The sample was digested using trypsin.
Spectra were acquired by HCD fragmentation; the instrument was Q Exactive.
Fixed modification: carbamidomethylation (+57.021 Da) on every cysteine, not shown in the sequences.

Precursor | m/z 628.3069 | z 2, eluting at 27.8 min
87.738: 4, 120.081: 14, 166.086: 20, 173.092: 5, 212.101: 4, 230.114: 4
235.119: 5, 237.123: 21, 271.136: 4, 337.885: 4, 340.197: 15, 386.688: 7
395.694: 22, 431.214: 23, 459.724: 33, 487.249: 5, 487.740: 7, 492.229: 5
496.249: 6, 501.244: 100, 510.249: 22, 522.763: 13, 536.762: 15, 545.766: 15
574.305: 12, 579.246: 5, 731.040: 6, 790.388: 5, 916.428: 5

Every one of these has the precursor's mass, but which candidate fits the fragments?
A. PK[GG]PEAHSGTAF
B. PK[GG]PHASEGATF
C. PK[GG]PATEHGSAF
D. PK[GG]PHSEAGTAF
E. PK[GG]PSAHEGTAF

Candidate D: PK[GG]PHSEAGTAF.

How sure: very strong
Peak annotations: Imm-F (120.08), y1 (166.09), int. TA (173.09), int. AGT-H2O (212.10), int. AGT (230.11), int. PH (235.12), y2 (237.12), b2 (340.20), b6-H2O²⁺ (386.69), b6²⁺ (395.69), b7²⁺ (431.21), b8²⁺ (459.72), b9-H2O²⁺ (501.24), b9²⁺ (510.25), b10-H2O²⁺ (536.76), b10²⁺ (545.77), b4 (574.31), b6 (790.39)